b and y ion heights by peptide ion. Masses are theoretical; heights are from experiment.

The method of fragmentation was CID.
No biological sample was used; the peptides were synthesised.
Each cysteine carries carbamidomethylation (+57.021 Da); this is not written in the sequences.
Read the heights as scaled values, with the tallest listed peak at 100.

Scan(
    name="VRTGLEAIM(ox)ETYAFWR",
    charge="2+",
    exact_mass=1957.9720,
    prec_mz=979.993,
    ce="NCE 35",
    msms=[(357.224,8,"b3"),(361.198,17,"y2"),(420.751,8,"b8++"),(508.267,17,"y3"),(527.330,17,"b5"),(558.790,12,"b10++"),(560.250,8,"y8++"),(579.304,17,"y4"),(609.313,4,"b11++"),(616.792,4,"y9++"),(652.311,8,"y10++"),(656.373,100,"b6"),(690.845,8,"b12++"),(716.832,8,"y11++"),(726.364,8,"b13++"),(727.410,25,"b7"),(742.367,33,"y5"),(773.374,12,"y12++"),(799.898,17,"b14++"),(801.885,21,"y13++"),(840.494,29,"b8"),(843.415,92,"y6"),(852.409,25,"y14++"),(892.937,38,"b15++"),(930.459,33,"y15++"),(972.457,92,"y7"),(987.529,4,"b9"),(1116.572,38,"b10"),(1119.493,25,"y8"),(1217.620,17,"b11"),(1232.577,29,"y9"),(1303.614,58,"y10"),(1380.683,17,"b12"),(1432.657,12,"y11"),(1451.720,12,"b13"),(1598.788,25,"b14"),(1602.762,4,"y13"),(1703.810,17,"y14"),(1784.868,38,"b15")]
)

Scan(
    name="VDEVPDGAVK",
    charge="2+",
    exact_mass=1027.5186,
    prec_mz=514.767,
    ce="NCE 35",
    msms=[(215.103,10,"b2"),(293.663,2,"y6++"),(344.145,18,"b3"),(407.719,3,"y8++"),(443.214,46,"b4"),(489.267,2,"y5"),(586.320,100,"y6"),(685.388,8,"y7"),(814.430,13,"y8"),(882.420,1,"b9"),(929.457,2,"y9")]
)

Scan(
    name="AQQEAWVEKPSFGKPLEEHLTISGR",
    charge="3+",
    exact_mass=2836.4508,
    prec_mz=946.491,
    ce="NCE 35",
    msms=[(319.172,3,"y3"),(328.162,3,"b3"),(432.257,3,"y4"),(457.204,6,"b4"),(521.270,1,"y9++"),(528.241,7,"b5"),(533.304,13,"y5"),(584.293,2,"b10++"),(626.338,41,"y11++"),(627.809,3,"b11++"),(646.388,13,"y6"),(690.386,4,"y12++"),(714.321,13,"b6"),(718.896,7,"y13++"),(783.447,24,"y7"),(792.431,5,"y14++"),(793.902,3,"b14++"),(813.389,12,"b7"),(835.947,8,"y15++"),(842.428,3,"b15++"),(884.473,82,"y16++"),(898.970,6,"b16++"),(912.490,20,"y8"),(948.521,4,"y17++"),(963.491,1,"b17++"),(1013.042,55,"y18++"),(1028.013,2,"b18++"),(1041.532,9,"y9"),(1062.576,66,"y19++"),(1070.526,4,"b9"),(1096.542,9,"b19++"),(1153.084,11,"b20++"),(1154.616,11,"y10"),(1155.616,94,"y20++"),(1167.579,2,"b10"),(1191.134,59,"y21++"),(1203.608,3,"b21++"),(1251.669,100,"y11"),(1254.611,4,"b11"),(1255.656,37,"y22++"),(1260.150,3,"b22++"),(1303.666,3,"b23++"),(1319.685,35,"y23++"),(1379.764,1,"y12"),(1401.680,4,"b12"),(1436.786,5,"y13"),(1458.701,2,"b13"),(1586.796,9,"b14"),(1767.939,6,"y16")]
)

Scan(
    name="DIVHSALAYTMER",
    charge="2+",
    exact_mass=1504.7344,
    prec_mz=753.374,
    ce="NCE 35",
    msms=[(229.118,3,"b2"),(304.162,2,"y2"),(328.187,2,"b3"),(435.202,5,"y3"),(465.246,20,"b4"),(536.250,17,"y4"),(552.278,17,"b5"),(589.785,96,"y10++"),(623.315,15,"b6"),(639.319,33,"y11++"),(666.319,1,"b12++"),(695.861,13,"y12++"),(699.313,31,"y5"),(736.399,24,"b7"),(770.350,46,"y6"),(807.436,20,"b8"),(883.434,45,"y7"),(954.471,49,"y8"),(970.499,9,"b9"),(1041.503,100,"y9"),(1071.547,2,"b10"),(1178.562,27,"y10"),(1277.631,4,"y11"),(1331.630,4,"b12")]
)

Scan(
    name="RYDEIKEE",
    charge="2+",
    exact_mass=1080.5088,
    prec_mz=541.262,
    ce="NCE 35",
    msms=[(259.645,3,"y4++"),(277.103,8,"y2"),(282.624,2,"b4++"),(403.214,5,"b6++"),(405.198,19,"y3"),(435.199,29,"b3"),(463.211,11,"y7++"),(467.735,100,"b7++"),(518.282,36,"y4"),(564.241,38,"b4"),(647.325,7,"y5"),(677.325,71,"b5"),(805.420,89,"b6"),(925.415,2,"y7"),(934.463,5,"b7")]
)

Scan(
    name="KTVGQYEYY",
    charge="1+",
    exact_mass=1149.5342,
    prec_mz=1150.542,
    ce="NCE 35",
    msms=[(386.240,2,"b4"),(474.187,2,"y3"),(514.298,12,"b5"),(637.250,3,"y4"),(677.362,25,"b6"),(765.309,1,"y5"),(806.404,50,"b7"),(822.330,4,"y6"),(921.399,8,"y7"),(969.468,100,"b8"),(1022.447,11,"y8")]
)